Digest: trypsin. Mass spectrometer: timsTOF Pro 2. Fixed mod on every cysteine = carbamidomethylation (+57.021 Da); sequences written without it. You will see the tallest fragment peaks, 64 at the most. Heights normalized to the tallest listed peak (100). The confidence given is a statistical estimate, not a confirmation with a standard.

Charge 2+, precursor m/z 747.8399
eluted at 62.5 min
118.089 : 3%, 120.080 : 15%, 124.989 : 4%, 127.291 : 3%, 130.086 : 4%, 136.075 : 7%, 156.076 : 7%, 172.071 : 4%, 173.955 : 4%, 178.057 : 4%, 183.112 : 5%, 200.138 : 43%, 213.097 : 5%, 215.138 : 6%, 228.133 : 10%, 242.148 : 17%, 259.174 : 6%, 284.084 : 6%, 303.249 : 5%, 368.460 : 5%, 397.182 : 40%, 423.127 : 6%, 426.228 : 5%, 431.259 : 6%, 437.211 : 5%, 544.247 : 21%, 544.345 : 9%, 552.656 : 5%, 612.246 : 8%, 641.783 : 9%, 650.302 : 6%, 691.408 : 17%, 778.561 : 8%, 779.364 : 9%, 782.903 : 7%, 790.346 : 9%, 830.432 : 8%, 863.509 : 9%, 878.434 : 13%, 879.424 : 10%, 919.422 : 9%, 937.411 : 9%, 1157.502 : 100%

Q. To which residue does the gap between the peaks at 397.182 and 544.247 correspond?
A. The observed gap, 147.065, agrees with the residue mass of phenylalanine (F), 147.068.

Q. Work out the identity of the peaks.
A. 156.076 y1 +H | 213.097 y2 +G | 397.182 y4 +PS | 544.247 y5 +F | 790.346 y7 +VM[+15.9949] | 937.411 y8 +F | 228.133 b2 +NL | 200.138 a2 | 120.080 immonium F

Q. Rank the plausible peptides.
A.
#1 NLDSQFVM[+15.9949]FPSGH: secure, 99%